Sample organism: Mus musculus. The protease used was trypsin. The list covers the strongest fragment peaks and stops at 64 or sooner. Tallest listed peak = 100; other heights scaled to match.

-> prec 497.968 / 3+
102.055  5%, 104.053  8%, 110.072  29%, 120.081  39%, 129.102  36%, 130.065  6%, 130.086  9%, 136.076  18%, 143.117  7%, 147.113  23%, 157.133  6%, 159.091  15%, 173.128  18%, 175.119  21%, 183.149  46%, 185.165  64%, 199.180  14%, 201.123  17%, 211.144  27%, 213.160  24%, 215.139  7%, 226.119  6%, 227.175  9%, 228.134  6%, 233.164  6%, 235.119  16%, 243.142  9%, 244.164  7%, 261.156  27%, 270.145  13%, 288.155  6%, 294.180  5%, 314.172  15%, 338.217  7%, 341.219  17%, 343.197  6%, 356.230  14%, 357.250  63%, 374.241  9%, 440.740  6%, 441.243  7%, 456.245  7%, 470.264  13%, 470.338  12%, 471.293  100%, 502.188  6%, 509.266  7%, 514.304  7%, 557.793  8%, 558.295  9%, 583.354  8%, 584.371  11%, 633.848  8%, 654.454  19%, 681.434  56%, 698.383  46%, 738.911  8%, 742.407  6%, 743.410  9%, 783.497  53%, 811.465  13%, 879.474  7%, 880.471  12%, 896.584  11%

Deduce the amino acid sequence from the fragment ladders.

Precursor m/z 497.968 at 3+ works out to 1490.882 Da neutral mass.

From the C-terminus, the y series, with water plus one proton (19.018) as its origin:
y1 147.113: +128.095 = K
y(n) 261.156: +114.043 = maybe N, or G + G
y(n) 374.241: +113.085 = L/I
y(n) 471.293: +97.052 = P
y(n) 584.371: +113.078 = L/I
y(n) 681.434: +97.063 = P
What remains between the final y ion and the whole peptide (MH+)? 810.46 = a gap of unknown composition

b series from the N-terminal end, starting value H+ (1.007):
b2 243.142: +242.135 = a gap, perhaps E + L/I, or K + N
b3 356.230: +113.088 = L/I
b4 470.264: +114.034 = N
b5 583.354: +113.090 = L/I
b6 698.383: +115.029 = D
b7 811.465: +113.082 = L/I

Putting the steps together: [gap 242.135]LNLDLPLPL[gap 114.043]K. This is not a full sequence. L is written for L/I.

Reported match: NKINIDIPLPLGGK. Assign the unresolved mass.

NK accounts for the 242.135 gap (calc. 242.138).
GG accounts for the 114.043 gap (calc. 114.043).
Its calculated mass is 1490.882 Da, and the precursor gives 1490.882.

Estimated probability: 99%
Interpreted peaks: {"129.102": "y1-H2O", "130.086": "y1-NH3", "147.113": "y1", "226.119": "b2-NH3", "228.134": "LGG internal", "243.142": "b2", "261.156": "y3", "338.217": "b3-H2O", "341.219": "y7++", "356.230": "b3", "374.241": "y4", "456.245": "INID internal", "470.264": "b4", "471.293": "y5", "583.354": "b5", "584.371": "y6", "681.434": "y7", "698.383": "b6", "811.465": "b7"}
Probable co-eluting peptide: VLEALLPLK, 2+, precursor 498.33. Ions: b2 213.160, y3 357.250, y6 654.454, y7 783.497, y8 896.584